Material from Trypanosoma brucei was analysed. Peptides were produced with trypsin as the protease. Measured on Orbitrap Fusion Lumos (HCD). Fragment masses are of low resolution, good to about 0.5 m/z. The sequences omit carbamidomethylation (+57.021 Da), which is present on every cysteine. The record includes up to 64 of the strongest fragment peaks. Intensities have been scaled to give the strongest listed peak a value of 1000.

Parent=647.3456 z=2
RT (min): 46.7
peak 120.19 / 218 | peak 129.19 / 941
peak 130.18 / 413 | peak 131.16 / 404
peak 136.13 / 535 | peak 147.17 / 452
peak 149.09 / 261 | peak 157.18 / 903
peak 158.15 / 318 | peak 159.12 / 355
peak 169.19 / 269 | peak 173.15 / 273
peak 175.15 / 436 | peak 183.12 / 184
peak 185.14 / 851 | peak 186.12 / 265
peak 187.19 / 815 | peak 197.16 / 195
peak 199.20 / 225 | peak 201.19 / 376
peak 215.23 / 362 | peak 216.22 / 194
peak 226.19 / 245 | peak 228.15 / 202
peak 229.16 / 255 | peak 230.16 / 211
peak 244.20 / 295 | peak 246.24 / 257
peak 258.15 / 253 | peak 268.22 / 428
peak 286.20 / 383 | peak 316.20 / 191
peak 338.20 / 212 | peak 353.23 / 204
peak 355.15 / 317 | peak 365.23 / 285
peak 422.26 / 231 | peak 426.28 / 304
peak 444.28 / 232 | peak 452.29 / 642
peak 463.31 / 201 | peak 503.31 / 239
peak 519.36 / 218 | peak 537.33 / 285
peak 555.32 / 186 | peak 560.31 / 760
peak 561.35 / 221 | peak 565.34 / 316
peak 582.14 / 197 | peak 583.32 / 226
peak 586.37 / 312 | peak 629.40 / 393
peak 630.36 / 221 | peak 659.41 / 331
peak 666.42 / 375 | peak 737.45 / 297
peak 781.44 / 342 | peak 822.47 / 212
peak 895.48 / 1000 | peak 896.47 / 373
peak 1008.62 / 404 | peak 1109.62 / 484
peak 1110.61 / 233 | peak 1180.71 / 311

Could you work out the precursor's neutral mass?
From (m/z − 1.00728) × 2 we get 1292.677 Da.

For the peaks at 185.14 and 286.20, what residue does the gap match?
A residue mass of 101.05, that of threonine (T), matches the observed gap of 101.06.

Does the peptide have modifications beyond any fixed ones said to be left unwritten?
No modification to report.

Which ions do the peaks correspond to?
895.48: y8, 129.19: y1-H2O, 157.18: a2, 185.14: b2, 452.29: y4, 1109.62: y10, 147.17: y1, 268.22: b3-H2O, 1008.62: y9, 286.20: b3, 666.42: y6, 896.47: y8 iso1, 781.44: y7, 565.34: y5, 1180.71: y11, 365.23: y3, 258.15: a3, 1110.61: y10 iso1, 555.32: y10^2+

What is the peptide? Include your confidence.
{"IATLNDTISSMK": 0.99}

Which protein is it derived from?
Uncharacterized protein (Tb11.01.2310, Q383M5), residues 677 to 688.

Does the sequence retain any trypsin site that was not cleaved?
Missed cleavages: none.

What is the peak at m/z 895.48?
At m/z 895.48 the ion is y8, which denotes the last 8 residues (NDTISSMK), charge 1+.

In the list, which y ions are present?
y1, y3, y4, y5, y6, y7, y8, y9, y10 and y11.